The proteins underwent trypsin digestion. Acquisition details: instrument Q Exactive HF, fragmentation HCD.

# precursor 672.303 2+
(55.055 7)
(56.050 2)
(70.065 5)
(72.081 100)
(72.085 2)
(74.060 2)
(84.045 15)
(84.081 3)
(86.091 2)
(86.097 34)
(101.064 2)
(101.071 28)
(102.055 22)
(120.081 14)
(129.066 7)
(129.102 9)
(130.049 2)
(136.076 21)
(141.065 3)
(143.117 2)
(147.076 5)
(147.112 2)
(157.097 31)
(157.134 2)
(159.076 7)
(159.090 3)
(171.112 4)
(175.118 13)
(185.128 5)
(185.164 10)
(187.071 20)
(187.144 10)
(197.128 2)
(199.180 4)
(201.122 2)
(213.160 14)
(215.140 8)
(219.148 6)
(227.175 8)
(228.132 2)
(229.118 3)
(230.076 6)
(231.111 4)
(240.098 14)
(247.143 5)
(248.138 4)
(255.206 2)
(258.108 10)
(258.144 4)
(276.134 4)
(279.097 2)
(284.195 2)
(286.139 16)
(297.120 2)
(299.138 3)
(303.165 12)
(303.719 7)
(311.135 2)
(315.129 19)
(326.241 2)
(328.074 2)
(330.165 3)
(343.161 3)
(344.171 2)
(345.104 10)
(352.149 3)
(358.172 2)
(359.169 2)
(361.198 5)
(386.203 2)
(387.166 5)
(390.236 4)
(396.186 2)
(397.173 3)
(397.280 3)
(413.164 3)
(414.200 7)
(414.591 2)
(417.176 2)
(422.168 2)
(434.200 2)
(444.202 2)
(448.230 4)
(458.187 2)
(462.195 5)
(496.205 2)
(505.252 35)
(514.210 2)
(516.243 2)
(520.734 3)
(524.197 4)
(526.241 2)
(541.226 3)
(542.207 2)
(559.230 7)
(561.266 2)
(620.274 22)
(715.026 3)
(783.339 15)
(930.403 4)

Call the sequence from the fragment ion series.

Precursor m/z 672.303, charge 2+, neutral mass 1342.591 Da.

Start at 19.018 (water plus a proton) and follow the y series from the C-terminus:
y1 175.118: +156.100 = R
y2 361.198: +186.080 = W
y3 448.230: +87.032 = S
y4 505.252: +57.022 = G
y5 620.274: +115.022 = D
y6 783.339: +163.065 = Y
y7 930.403: +147.064 = F
From the end of the y ladder to the whole peptide (MH+): 413.20 = residues not identified by this step

For the b series, read from the N-terminus and start from a proton (1.007):
b(n) 157.097: +156.090 = perhaps R, or G + V (order unknown)
b(n) 286.139: +129.042 = E
b(n) 414.200: +128.061 = Q
b(n) 561.266: +147.066 = F

Result: [156.090 Da]EQFYDGSWR, incomplete where a mass is shown.

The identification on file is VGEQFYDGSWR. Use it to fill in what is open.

VG accounts for the 156.090 gap (calc. 156.090).
Peptide mass: 1342.594 Da (calculated).

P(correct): 99%
Explained peaks:
m/z 72.081: immonium V
m/z 84.045: immonium E-H2O
m/z 101.071: immonium Q
m/z 102.055: immonium E
m/z 120.081: immonium F
m/z 129.102: a(2)
m/z 136.076: immonium Y
m/z 157.097: b(2)
m/z 159.076: internal-GE-CO
m/z 159.090: immonium W
m/z 175.118: y(1)
m/z 187.071: internal-GE
m/z 240.098: internal-EQ-H2O
m/z 248.138: internal-QF-CO
m/z 258.108: internal-EQ
m/z 258.144: a(3)
m/z 276.134: internal-QF
m/z 279.097: internal-YD
m/z 286.139: b(3)
m/z 297.120: internal-GEQ-H2O
m/z 315.129: internal-GEQ
m/z 344.171: y(2)-NH3
m/z 361.198: y(2)
m/z 386.203: a(4)
m/z 396.186: b(4)-H2O
m/z 397.173: b(4)-NH3
m/z 414.200: b(4)
m/z 448.230: y(3)
m/z 462.195: internal-GEQF
m/z 505.252: y(4)
m/z 520.734: y(8)-H2O^2
m/z 561.266: b(5)
m/z 620.274: y(5)
m/z 783.339: y(6)
m/z 930.403: y(7)